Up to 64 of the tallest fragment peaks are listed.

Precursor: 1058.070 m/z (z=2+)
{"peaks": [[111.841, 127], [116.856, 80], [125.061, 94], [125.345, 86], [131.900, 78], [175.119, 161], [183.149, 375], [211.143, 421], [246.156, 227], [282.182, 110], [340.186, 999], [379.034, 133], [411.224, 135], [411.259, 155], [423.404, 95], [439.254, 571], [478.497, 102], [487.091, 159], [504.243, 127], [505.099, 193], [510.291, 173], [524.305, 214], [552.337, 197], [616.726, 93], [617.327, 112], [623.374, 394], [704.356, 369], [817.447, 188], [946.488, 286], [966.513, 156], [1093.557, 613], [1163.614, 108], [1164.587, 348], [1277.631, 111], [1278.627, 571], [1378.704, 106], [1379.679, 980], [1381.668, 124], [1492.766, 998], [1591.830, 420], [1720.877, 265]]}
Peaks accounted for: 340.19 int. PLE, 1492.77 y13, 1379.68 y12, 1093.56 y9, 1278.63 y11, 439.25 int. PLEV, 211.14 int. LP, 1591.83 y14, 623.37 b6, 183.15 int. LP-CO, 704.36 y6, 1164.59 y10, 946.49 y8, 1720.88 y15, 246.16 y2, 524.31 b5, 552.34 int. PLEVI, 817.45 y7, 175.12 y1, 504.24 y4, 617.33 y5, 282.18 b3
What it could be:
- ALPLEVITNAFQ(+0.98)ISLEEAR: toss-up
- ALPLEVLTNAFQ(+0.98)ISLEEAR: toss-up
I/L variants: identical fragment masses.

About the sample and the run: Sample details: organism: Brassica napus; material: rapeseed protein isolate; extract: alkaline extraction, acid precipitation, soluble at pH 7.2, ultrafiltration 3 kDa. The protease here was trypsin. The mass spectrometer used was Orbitrap Exploris 480, with HCD as the fragmentation method.